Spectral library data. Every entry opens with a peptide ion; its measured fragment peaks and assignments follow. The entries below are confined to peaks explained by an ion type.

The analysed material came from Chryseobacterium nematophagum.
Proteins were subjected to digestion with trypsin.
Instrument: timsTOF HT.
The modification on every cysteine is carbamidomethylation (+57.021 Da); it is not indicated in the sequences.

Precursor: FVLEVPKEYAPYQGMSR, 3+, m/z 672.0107
pico 219.151 intens. 6 (a2)
pico 342.202 intens. 5 (internal VLE)
pico 355.196 intens. 5 (internal PKE)
pico 360.234 intens. 3 (b3)
pico 450.214 intens. 21 (y4)
pico 489.274 intens. 10 (b4)
pico 518.262 intens. 7 (internal PKEY)
pico 561.252 intens. 4 (y5-NH3)
pico 578.273 intens. 23 (y5)
pico 588.339 intens. 8 (b5)
pico 589.302 intens. 22 (internal PKEYA)
pico 741.334 intens. 23 (y6)
pico 838.386 intens. 54 (y7)
pico 909.428 intens. 10 (y8)
pico 942.534 intens. 4 (b8)
pico 1072.478 intens. 5 (y9)
pico 1176.637 intens. 19 (b10)
pico 1201.545 intens. 8 (y10)
pico 1426.683 intens. 100 (y12)
pico 1525.747 intens. 27 (y13)
pico 1636.782 intens. 8 (y14-H2O)
pico 1654.802 intens. 19 (y14)
pico 1750.865 intens. 4 (y15-NH3)
pico 1767.874 intens. 78 (y15)
pico 1866.950 intens. 6 (y16)
How sure: firm

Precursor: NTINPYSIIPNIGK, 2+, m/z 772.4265
pico 311.170 intens. 7 (b3-H2O)
pico 329.180 intens. 8 (b3)
pico 425.214 intens. 5 (b4-H2O)
pico 426.200 intens. 4 (b4-NH3)
pico 443.226 intens. 17 (b4)
pico 528.314 intens. 84 (y5)
pico 540.278 intens. 4 (b5)
pico 574.323 intens. 7 (internal PYSII)
pico 608.338 intens. 9 (y11^2+)
pico 608.845 intens. 9 (y11^2+ 13C)
pico 641.399 intens. 27 (y6)
pico 671.373 intens. 4 (internal PYSIIP)
pico 754.488 intens. 11 (y7)
pico 841.513 intens. 22 (y8)
pico 885.443 intens. 4 (b8-H2O)
pico 998.534 intens. 5 (b9-H2O)
pico 1004.581 intens. 10 (y9)
pico 1016.538 intens. 7 (b9)
pico 1101.632 intens. 100 (y10)
pico 1215.671 intens. 29 (y11)
pico 1543.847 intens. 8 (p)
How sure: firm

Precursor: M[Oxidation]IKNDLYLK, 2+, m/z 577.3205
pico 233.131 intens. 7 (a2)
pico 309.643 intens. 4 (b5^2+)
pico 343.163 intens. 14 (internal NDL)
pico 358.169 intens. 7 (internal KND)
pico 423.257 intens. 16 (y3)
pico 471.255 intens. 9 (internal IKND)
pico 506.227 intens. 15 (internal NDLY)
pico 536.346 intens. 9 (y4)
pico 554.289 intens. 7 (b5-CH4SO)
pico 568.811 intens. 5 (p-NH3^2+)
pico 618.291 intens. 50 (b5)
pico 651.375 intens. 9 (y5)
pico 667.379 intens. 12 (b6-CH4SO)
pico 703.383 intens. 5 (a6)
pico 713.378 intens. 4 (b6-H2O)
pico 731.376 intens. 41 (b6)
pico 747.405 intens. 12 (y6-H2O)
pico 765.411 intens. 61 (y6)
pico 830.439 intens. 13 (b7-CH4SO)
pico 866.440 intens. 9 (a7)
pico 876.471 intens. 4 (y7-NH3)
pico 893.515 intens. 45 (y7)
pico 894.441 intens. 45 (b7)
pico 1006.584 intens. 4 (y8)
pico 1007.525 intens. 6 (b8)
pico 1153.633 intens. 100 (p)
How sure: firm

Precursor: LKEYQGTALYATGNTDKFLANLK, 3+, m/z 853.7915
pico 371.230 intens. 18 (b3)
pico 446.232 intens. 9 (b8^2+)
pico 534.289 intens. 8 (b4)
pico 558.362 intens. 9 (y5)
pico 833.522 intens. 10 (y7)
pico 1095.065 intens. 38 (y20^2+)
pico 1163.648 intens. 14 (y10)
pico 1220.664 intens. 17 (y11)
pico 1392.742 intens. 20 (y13)
pico 1668.903 intens. 15 (y15)
pico 1898.000 intens. 29 (y18)
pico 2009.062 intens. 22 (y19-NH3)
pico 2026.055 intens. 38 (y19)
pico 2115.077 intens. 8 (b19)
pico 2300.165 intens. 31 (b21)
pico 2318.175 intens. 100 (y21)
How sure: firm